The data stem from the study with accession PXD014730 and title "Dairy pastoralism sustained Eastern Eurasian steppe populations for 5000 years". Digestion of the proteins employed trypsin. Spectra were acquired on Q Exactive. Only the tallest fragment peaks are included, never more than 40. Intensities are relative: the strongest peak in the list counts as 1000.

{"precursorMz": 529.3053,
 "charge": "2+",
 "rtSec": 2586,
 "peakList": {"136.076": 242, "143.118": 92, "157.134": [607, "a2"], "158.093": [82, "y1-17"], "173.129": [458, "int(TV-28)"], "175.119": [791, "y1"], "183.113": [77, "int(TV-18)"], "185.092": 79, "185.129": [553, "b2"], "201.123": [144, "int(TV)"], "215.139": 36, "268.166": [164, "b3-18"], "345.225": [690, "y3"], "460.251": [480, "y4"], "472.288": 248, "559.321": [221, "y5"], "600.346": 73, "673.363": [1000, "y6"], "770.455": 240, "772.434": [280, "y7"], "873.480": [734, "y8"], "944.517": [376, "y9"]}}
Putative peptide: IATVNVN(+0.98)GIR, probability 99%
Mods: deamidation on N7
Theoretical neutral mass: 1056.5928 Da
Share of listed intensity explained: 87%
Cleavages seen: 8 of 9